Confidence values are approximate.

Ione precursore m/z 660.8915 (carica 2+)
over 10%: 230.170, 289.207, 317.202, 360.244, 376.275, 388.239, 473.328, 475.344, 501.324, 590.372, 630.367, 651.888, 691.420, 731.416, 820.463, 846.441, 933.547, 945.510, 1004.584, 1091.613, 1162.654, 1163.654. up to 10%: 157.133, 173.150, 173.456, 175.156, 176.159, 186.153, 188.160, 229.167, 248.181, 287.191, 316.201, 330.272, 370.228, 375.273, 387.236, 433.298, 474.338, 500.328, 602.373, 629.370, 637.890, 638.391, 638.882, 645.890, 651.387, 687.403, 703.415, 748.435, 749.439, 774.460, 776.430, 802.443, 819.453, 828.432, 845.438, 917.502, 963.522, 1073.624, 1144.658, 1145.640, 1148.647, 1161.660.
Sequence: [TMT6plex]-SAIETDVK[TMT6plex], high
Mods: a TMT 6/10/11-plex tag on the N-terminus and a TMT 6/10/11-plex tag on K8
Mass error: -1.3 ppm
Explained intensity: 77%
Cleavages seen: 7 of 7
Order taken from the database: none
Matched peaks:
y2	475.344
whole tag	230.170
b6	846.441
b2	388.239
y1	376.275
b3	501.324
b4	630.367
b1	317.202
y4	691.420
y5	820.463
precursor-18^2	651.888
y3	590.372
a2	360.244
a3	473.328
b7	945.510
y6	933.547
a1	289.207
y7	1004.584
b5	731.416
a4	602.373
b6-18	828.432
b2-18	370.228
a5	703.415

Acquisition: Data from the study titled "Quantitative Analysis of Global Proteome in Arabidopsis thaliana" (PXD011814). Material from Arabidopsis thaliana was analysed. Experimental condition: material: seedling. Proteolysis was carried out with trypsin. Instrument: Q Exactive; fragmentation: HCD.